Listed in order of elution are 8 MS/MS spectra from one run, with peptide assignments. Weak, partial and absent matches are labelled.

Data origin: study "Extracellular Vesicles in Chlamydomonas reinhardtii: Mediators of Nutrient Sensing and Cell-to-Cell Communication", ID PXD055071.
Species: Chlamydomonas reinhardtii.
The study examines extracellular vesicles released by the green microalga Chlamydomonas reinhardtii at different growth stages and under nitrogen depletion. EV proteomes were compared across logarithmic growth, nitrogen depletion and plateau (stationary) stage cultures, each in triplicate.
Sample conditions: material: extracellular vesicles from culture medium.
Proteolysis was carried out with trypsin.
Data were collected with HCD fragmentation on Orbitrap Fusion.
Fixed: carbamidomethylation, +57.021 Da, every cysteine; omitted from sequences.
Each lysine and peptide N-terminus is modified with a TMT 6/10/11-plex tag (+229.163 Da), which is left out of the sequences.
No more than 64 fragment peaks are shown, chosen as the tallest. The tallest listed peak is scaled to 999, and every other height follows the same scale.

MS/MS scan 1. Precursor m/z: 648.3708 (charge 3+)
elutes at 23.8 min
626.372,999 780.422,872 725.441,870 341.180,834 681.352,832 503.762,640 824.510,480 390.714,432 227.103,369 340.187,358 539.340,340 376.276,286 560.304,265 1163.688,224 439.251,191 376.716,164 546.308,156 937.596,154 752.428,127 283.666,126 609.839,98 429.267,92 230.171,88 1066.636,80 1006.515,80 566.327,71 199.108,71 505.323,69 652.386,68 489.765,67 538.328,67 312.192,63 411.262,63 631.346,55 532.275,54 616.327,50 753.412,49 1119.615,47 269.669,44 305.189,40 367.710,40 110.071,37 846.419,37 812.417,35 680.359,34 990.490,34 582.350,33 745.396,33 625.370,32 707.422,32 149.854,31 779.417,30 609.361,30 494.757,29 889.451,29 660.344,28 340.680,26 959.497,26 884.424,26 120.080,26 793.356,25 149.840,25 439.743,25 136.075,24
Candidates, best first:
1. AGAHDVPEIVVSYK | 99%
Chemical formula: C83[13C]8H145N19[15N]2O25; Intensity explained: 83%; Residues the ladder does not order: A1-A3
Interpreted peaks:
626.372,999 [y_3+] 780.422,872 [b_6+] 725.441,870 [y_4+] 341.180,834 [b_5++] 681.352,832 [b_5+] 503.762,640 [b_8++] 824.510,480 [y_5+] 390.714,432 [b_6++] 227.103,369 [int. PE] 340.187,358 [int. PEI] 539.340,340 [y_2+] 376.276,286 [y_1+] 560.304,265 [b_9++] 1163.688,224 [y_8+] 439.251,191 [?] 376.716,164 [?] 546.308,156 [?] 937.596,154 [y_6+] 752.428,127 [a_6+] 283.666,126 [b_4++] 609.839,98 [b_10++] 429.267,92 [b_3+] 230.171,88 [cleaved tag] 1066.636,80 [y_7+] 1006.515,80 [b_8+] 566.327,71 [b_4+] 199.108,71 [int. PE-CO] 505.323,69 [?] 652.386,68 [?] 489.765,67 [?] 538.328,67 [a_4+] 312.192,63 [?] 411.262,63 [?] 631.346,55 [?] 532.275,54 [?] 616.327,50 [?] 753.412,49 [?] 1119.615,47 [?] 269.669,44 [?] 305.189,40 [?] 367.710,40 [?] 110.071,37 [imm H] 846.419,37 [?] 812.417,35 [?] 680.359,34 [?] 990.490,34 [?] 582.350,33 [y_8++] 745.396,33 [?] 625.370,32 [?] 707.422,32 [?] 149.854,31 [?] 779.417,30 [?] 609.361,30 [?] 494.757,29 [b_8-H2O++] 889.451,29 [?] 660.344,28 [?] 340.680,26 [?] 959.497,26 [?] 884.424,26 [?] 120.080,26 [?] 793.356,25 [?] 149.840,25 [?] 439.743,25 [?] 136.075,24 [imm Y]

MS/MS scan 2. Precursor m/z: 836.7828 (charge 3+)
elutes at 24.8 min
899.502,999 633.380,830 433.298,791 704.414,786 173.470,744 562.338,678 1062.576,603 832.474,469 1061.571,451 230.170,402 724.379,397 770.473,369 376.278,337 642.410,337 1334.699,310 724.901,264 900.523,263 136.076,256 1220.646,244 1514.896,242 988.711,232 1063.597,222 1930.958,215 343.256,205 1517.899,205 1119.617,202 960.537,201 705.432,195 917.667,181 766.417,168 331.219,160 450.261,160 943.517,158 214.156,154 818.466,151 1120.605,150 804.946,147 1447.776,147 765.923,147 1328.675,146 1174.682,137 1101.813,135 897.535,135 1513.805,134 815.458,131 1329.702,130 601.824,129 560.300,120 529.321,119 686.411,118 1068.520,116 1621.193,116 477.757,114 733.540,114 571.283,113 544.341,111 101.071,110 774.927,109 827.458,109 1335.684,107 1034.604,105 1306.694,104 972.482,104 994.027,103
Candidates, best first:
1. TPTLQEYGTNLTQQAAEGK | 99%
Chemical formula: C103[13C]8H180N26[15N]2O37; Intensity explained: 59%; Residues the ladder does not order: P2-T3
Interpreted peaks:
899.502,999 [b_6+] 633.380,830 [y_4+] 433.298,791 [y_2+] 704.414,786 [y_5+] 173.470,744 [?] 562.338,678 [y_3+] 1062.576,603 [b_7+] 832.474,469 [y_6+] 1061.571,451 [y_8+] 230.170,402 [cleaved tag] 724.379,397 [?] 770.473,369 [b_5+] 376.278,337 [y_1+] 642.410,337 [b_4+] 1334.699,310 [b_10+] 724.901,264 [?] 900.523,263 [?] 136.076,256 [imm Y] 1220.646,244 [b_9+] 1514.896,242 [?] 988.711,232 [?] 1063.597,222 [?] 1930.958,215 [?] 343.256,205 [?] 1517.899,205 [?] 1119.617,202 [b_8+] 960.537,201 [y_7+] 705.432,195 [?] 917.667,181 [?] 766.417,168 [?] 331.219,160 [b_1+] 450.261,160 [?] 943.517,158 [y_7-NH3+] 214.156,154 [?] 818.466,151 [?] 1120.605,150 [?] 804.946,147 [?] 1447.776,147 [b_11+] 765.923,147 [?] 1328.675,146 [?] 1174.682,137 [y_9+] 1101.813,135 [?] 897.535,135 [?] 1513.805,134 [?] 815.458,131 [y_6-NH3+] 1329.702,130 [?] 601.824,129 [?] 560.300,120 [?] 529.321,119 [b_3+] 686.411,118 [y_5-H2O+] 1068.520,116 [?] 1621.193,116 [?] 477.757,114 [?] 733.540,114 [?] 571.283,113 [?] 544.341,111 [y_3-H2O+] 101.071,110 [imm Q] 774.927,109 [?] 827.458,109 [?] 1335.684,107 [?] 1034.604,105 [?] 1306.694,104 [a_10+] 972.482,104 [?] 994.027,103 [?]

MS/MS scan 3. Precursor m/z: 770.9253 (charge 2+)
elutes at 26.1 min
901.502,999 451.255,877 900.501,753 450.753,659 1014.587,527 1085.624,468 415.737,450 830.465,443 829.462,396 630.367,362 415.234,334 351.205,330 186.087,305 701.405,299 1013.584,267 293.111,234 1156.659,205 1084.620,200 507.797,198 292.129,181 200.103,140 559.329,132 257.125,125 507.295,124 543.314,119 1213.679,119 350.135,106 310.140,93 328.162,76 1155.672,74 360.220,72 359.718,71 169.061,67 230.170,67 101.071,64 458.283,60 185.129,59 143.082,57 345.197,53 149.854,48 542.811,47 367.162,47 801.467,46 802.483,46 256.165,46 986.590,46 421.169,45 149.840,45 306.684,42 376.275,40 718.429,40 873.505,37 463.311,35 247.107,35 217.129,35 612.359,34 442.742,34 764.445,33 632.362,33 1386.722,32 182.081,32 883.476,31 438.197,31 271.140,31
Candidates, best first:
1. FVCIVDDSK | 45%
2. something else | 55%
Interpreted peaks:
901.502,999 [?] 451.255,877 [?] 900.501,753 [?] 450.753,659 [?] 1014.587,527 [?] 1085.624,468 [?] 415.737,450 [?] 830.465,443 [b_5-H2O+] 829.462,396 [?] 630.367,362 [?] 415.234,334 [?] 351.205,330 [?] 186.087,305 [?] 701.405,299 [?] 1013.584,267 [?] 293.111,234 [?] 1156.659,205 [?] 1084.620,200 [?] 507.797,198 [?] 292.129,181 [?] 200.103,140 [?] 559.329,132 [?] 257.125,125 [?] 507.295,124 [?] 543.314,119 [?] 1213.679,119 [?] 350.135,106 [?] 310.140,93 [?] 328.162,76 [?] 1155.672,74 [?] 360.220,72 [?] 359.718,71 [?] 169.061,67 [?] 230.170,67 [cleaved tag] 101.071,64 [?] 458.283,60 [?] 185.129,59 [?] 143.082,57 [?] 345.197,53 [?] 149.854,48 [?] 542.811,47 [?] 367.162,47 [?] 801.467,46 [?] 802.483,46 [?] 256.165,46 [?] 986.590,46 [?] 421.169,45 [?] 149.840,45 [?] 306.684,42 [?] 376.275,40 [y_1+] 718.429,40 [?] 873.505,37 [?] 463.311,35 [y_2+] 247.107,35 [?] 217.129,35 [?] 612.359,34 [?] 442.742,34 [?] 764.445,33 [?] 632.362,33 [?] 1386.722,32 [?] 182.081,32 [?] 883.476,31 [?] 438.197,31 [?] 271.140,31 [?]

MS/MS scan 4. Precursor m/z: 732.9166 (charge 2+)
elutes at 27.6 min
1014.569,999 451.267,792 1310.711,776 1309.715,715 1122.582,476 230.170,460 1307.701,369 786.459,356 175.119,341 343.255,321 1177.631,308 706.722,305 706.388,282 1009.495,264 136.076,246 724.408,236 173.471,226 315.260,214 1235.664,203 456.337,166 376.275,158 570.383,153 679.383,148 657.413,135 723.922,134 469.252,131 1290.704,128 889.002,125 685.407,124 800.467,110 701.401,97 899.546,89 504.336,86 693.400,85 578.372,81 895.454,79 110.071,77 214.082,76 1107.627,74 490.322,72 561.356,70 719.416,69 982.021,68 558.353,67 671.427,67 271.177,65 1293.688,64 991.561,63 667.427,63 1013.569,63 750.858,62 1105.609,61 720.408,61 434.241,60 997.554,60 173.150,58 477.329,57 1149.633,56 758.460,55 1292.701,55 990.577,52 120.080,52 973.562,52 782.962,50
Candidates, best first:
1. LINSELDYIR | 99%
Chemical formula: C63[13C]4H110N15[15N]O20; Intensity explained: 53%; Residues the ladder does not order: none
Interpreted peaks:
1014.569,999 [b_7+] 451.267,792 [y_3+] 1310.711,776 [?] 1309.715,715 [?] 1122.582,476 [y_9+] 230.170,460 [cleaved tag] 1307.701,369 [?] 786.459,356 [b_5+] 175.119,341 [y_1+] 343.255,321 [b_1+] 1177.631,308 [b_8+] 706.722,305 [?] 706.388,282 [?] 1009.495,264 [y_8+] 136.076,246 [imm Y] 724.408,236 [p-NH3++] 173.471,226 [?] 315.260,214 [a_1+] 1235.664,203 [?] 456.337,166 [b_2+] 376.275,158 [?] 570.383,153 [b_3+] 679.383,148 [y_5+] 657.413,135 [b_4+] 723.922,134 [?] 469.252,131 [?] 1290.704,128 [b_9+] 889.002,125 [?] 685.407,124 [?] 800.467,110 [?] 701.401,97 [?] 899.546,89 [b_6+] 504.336,86 [?] 693.400,85 [?] 578.372,81 [?] 895.454,79 [y_7+] 110.071,77 [?] 214.082,76 [?] 1107.627,74 [?] 490.322,72 [?] 561.356,70 [?] 719.416,69 [?] 982.021,68 [?] 558.353,67 [?] 671.427,67 [?] 271.177,65 [y_2-NH3+] 1293.688,64 [?] 991.561,63 [?] 667.427,63 [?] 1013.569,63 [?] 750.858,62 [?] 1105.609,61 [?] 720.408,61 [?] 434.241,60 [y_3-NH3+] 997.554,60 [?] 173.150,58 [?] 477.329,57 [?] 1149.633,56 [a_8+] 758.460,55 [a_5+] 1292.701,55 [?] 990.577,52 [?] 120.080,52 [?] 973.562,52 [?] 782.962,50 [?]

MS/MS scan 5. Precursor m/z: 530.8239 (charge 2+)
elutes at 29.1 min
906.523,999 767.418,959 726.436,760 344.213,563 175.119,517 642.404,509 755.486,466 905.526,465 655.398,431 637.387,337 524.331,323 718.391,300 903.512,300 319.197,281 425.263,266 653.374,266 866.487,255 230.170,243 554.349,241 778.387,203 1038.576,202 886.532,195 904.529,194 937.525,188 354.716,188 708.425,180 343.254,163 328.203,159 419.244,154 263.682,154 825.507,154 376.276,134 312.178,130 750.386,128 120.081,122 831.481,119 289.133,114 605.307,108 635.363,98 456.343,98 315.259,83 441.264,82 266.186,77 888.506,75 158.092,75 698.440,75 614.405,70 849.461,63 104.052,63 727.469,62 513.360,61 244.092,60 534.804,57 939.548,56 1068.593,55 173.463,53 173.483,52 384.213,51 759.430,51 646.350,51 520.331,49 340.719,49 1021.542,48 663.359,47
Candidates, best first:
1. LLGELMR | 98%
Chemical formula: C44[13C]4H86N11[15N]O12S; Intensity explained: 25%; Residues the ladder does not order: none
Interpreted peaks:
906.523,999 [?] 767.418,959 [?] 726.436,760 [?] 344.213,563 [?] 175.119,517 [y_1+] 642.404,509 [b_4+] 755.486,466 [b_5+] 905.526,465 [?] 655.398,431 [?] 637.387,337 [?] 524.331,323 [?] 718.391,300 [y_6+] 903.512,300 [?] 319.197,281 [?] 425.263,266 [?] 653.374,266 [?] 866.487,255 [?] 230.170,243 [cleaved tag] 554.349,241 [?] 778.387,203 [?] 1038.576,202 [?] 886.532,195 [b_6+] 904.529,194 [?] 937.525,188 [?] 354.716,188 [?] 708.425,180 [?] 343.254,163 [b_1+] 328.203,159 [?] 419.244,154 [y_3+] 263.682,154 [?] 825.507,154 [?] 376.276,134 [?] 312.178,130 [?] 750.386,128 [?] 120.081,122 [?] 831.481,119 [?] 289.133,114 [y_2-NH3+] 605.307,108 [y_5+] 635.363,98 [?] 456.343,98 [b_2+] 315.259,83 [a_1+] 441.264,82 [?] 266.186,77 [?] 888.506,75 [?] 158.092,75 [y_1-NH3+] 698.440,75 [?] 614.405,70 [a_4+] 849.461,63 [?] 104.052,63 [imm M] 727.469,62 [?] 513.360,61 [b_3+] 244.092,60 [?] 534.804,57 [?] 939.548,56 [?] 1068.593,55 [?] 173.463,53 [?] 173.483,52 [?] 384.213,51 [?] 759.430,51 [?] 646.350,51 [?] 520.331,49 [?] 340.719,49 [?] 1021.542,48 [?] 663.359,47 [?]

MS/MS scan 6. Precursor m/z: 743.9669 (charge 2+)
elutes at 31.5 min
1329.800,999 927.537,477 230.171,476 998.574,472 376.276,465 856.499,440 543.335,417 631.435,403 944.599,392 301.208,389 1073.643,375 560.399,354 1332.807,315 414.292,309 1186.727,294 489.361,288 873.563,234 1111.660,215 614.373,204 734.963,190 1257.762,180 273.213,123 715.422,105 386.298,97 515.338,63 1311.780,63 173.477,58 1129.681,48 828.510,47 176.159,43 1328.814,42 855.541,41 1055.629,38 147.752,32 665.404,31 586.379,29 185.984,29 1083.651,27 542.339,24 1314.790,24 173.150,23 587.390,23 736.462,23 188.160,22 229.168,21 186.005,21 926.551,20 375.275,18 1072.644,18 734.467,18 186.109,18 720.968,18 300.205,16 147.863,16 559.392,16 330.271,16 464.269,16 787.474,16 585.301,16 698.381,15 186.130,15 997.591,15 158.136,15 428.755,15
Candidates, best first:
1. AIEAELAALK | 98%
Chemical formula: C62[13C]8H121N13[15N]2O19; Intensity explained: 73%; Residues the ladder does not order: E5-L6
Interpreted peaks:
1329.800,999 [?] 927.537,477 [b_7+] 230.171,476 [cleaved tag] 998.574,472 [b_8+] 376.276,465 [y_1+] 856.499,440 [b_6+] 543.335,417 [b_3+] 631.435,403 [y_4+] 944.599,392 [y_7+] 301.208,389 [b_1+] 1073.643,375 [y_8+] 560.399,354 [y_3+] 1332.807,315 [?] 414.292,309 [b_2+] 1186.727,294 [y_9+] 489.361,288 [y_2+] 873.563,234 [y_6+] 1111.660,215 [b_9+] 614.373,204 [b_4+] 734.963,190 [p-H2O++] 1257.762,180 [?] 273.213,123 [a_1+] 715.422,105 [?] 386.298,97 [a_2+] 515.338,63 [a_3+] 1311.780,63 [?] 173.477,58 [?] 1129.681,48 [?] 828.510,47 [a_6+] 176.159,43 [?] 1328.814,42 [?] 855.541,41 [?] 1055.629,38 [y_8-H2O+] 147.752,32 [?] 665.404,31 [?] 586.379,29 [a_4+] 185.984,29 [?] 1083.651,27 [?] 542.339,24 [?] 1314.790,24 [?] 173.150,23 [?] 587.390,23 [?] 736.462,23 [?] 188.160,22 [?] 229.168,21 [?] 186.005,21 [?] 926.551,20 [?] 375.275,18 [?] 1072.644,18 [?] 734.467,18 [?] 186.109,18 [?] 720.968,18 [?] 300.205,16 [?] 147.863,16 [?] 559.392,16 [?] 330.271,16 [?] 464.269,16 [?] 787.474,16 [?] 585.301,16 [?] 698.381,15 [?] 186.130,15 [?] 997.591,15 [?] 158.136,15 [?] 428.755,15 [?]

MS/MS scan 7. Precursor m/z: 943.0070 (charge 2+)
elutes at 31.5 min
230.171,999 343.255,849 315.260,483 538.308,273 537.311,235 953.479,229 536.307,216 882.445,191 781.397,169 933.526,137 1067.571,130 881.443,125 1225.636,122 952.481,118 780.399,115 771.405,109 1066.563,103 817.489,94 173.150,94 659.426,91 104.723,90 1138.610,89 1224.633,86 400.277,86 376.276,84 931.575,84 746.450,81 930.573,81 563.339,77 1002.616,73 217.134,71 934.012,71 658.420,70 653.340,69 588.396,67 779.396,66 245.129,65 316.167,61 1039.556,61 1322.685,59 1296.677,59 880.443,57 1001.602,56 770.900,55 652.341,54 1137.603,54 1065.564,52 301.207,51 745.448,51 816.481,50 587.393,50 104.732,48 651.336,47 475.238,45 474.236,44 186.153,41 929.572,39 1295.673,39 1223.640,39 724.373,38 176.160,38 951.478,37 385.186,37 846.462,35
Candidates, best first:
1. AVYPADVSIYTPFGR | 90%
Chemical formula: C86[13C]4H134N19[15N]O24; Intensity explained: 22%; Residues the ladder does not order: A5-D6, V7-R15
Interpreted peaks:
230.171,999 [cleaved tag] 343.255,849 [?] 315.260,483 [?] 538.308,273 [?] 537.311,235 [?] 953.479,229 [?] 536.307,216 [?] 882.445,191 [?] 781.397,169 [?] 933.526,137 [?] 1067.571,130 [?] 881.443,125 [?] 1225.636,122 [y_11+] 952.481,118 [?] 780.399,115 [?] 771.405,109 [?] 1066.563,103 [?] 817.489,94 [?] 173.150,94 [?] 659.426,91 [?] 104.723,90 [?] 1138.610,89 [?] 1224.633,86 [?] 400.277,86 [b_2+] 376.276,84 [?] 931.575,84 [?] 746.450,81 [?] 930.573,81 [?] 563.339,77 [b_3+] 1002.616,73 [?] 217.134,71 [?] 934.012,71 [p-H2O++] 658.420,70 [?] 653.340,69 [y_12-NH3++] 588.396,67 [?] 779.396,66 [?] 245.129,65 [?] 316.167,61 [?] 1039.556,61 [y_9+] 1322.685,59 [y_12+] 1296.677,59 [?] 880.443,57 [?] 1001.602,56 [?] 770.900,55 [?] 652.341,54 [?] 1137.603,54 [?] 1065.564,52 [?] 301.207,51 [b_1+] 745.448,51 [?] 816.481,50 [?] 587.393,50 [?] 104.732,48 [?] 651.336,47 [?] 475.238,45 [?] 474.236,44 [?] 186.153,41 [?] 929.572,39 [?] 1295.673,39 [?] 1223.640,39 [?] 724.373,38 [?] 176.160,38 [?] 951.478,37 [?] 385.186,37 [?] 846.462,35 [b_6+]

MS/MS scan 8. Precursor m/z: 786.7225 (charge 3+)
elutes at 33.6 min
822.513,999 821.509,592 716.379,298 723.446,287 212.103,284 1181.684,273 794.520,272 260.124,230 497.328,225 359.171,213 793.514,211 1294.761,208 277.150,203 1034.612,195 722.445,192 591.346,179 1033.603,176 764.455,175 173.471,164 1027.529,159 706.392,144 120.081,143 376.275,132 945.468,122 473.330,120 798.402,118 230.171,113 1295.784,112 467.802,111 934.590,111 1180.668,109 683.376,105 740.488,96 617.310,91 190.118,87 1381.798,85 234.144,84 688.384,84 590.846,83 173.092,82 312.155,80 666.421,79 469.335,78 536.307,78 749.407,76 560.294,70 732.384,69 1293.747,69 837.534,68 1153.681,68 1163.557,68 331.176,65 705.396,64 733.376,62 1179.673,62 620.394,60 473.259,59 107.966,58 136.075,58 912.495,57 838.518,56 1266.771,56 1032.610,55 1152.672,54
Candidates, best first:
1. DSQGVPVDPASMFDFCK | 99%
Chemical formula: C98[13C]8H162N22[15N]2O32S2; Intensity explained: 18%; Residues the ladder does not order: D1-Q3, P6-V7, P9-A10, S11-M12
Interpreted peaks:
822.513,999 [?] 821.509,592 [?] 716.379,298 [b_5+] 723.446,287 [?] 212.103,284 [?] 1181.684,273 [?] 794.520,272 [?] 260.124,230 [?] 497.328,225 [?] 359.171,213 [?] 793.514,211 [?] 1294.761,208 [?] 277.150,203 [?] 1034.612,195 [?] 722.445,192 [?] 591.346,179 [?] 1033.603,176 [?] 764.455,175 [?] 173.471,164 [?] 1027.529,159 [b_8+] 706.392,144 [?] 120.081,143 [imm F] 376.275,132 [y_1+] 945.468,122 [y_5+] 473.330,120 [?] 798.402,118 [y_4+] 230.171,113 [cleaved tag] 1295.784,112 [?] 467.802,111 [?] 934.590,111 [?] 1180.668,109 [?] 683.376,105 [y_3+] 740.488,96 [?] 617.310,91 [b_4+] 190.118,87 [?] 1381.798,85 [?] 234.144,84 [?] 688.384,84 [a_5+] 590.846,83 [?] 173.092,82 [?] 312.155,80 [?] 666.421,79 [?] 469.335,78 [?] 536.307,78 [y_2+] 749.407,76 [?] 560.294,70 [b_3+] 732.384,69 [?] 1293.747,69 [?] 837.534,68 [?] 1153.681,68 [?] 1163.557,68 [y_7+] 331.176,65 [?] 705.396,64 [?] 733.376,62 [?] 1179.673,62 [?] 620.394,60 [?] 473.259,59 [?] 107.966,58 [?] 136.075,58 [?] 912.495,57 [b_7+] 838.518,56 [?] 1266.771,56 [?] 1032.610,55 [?] 1152.672,54 [?]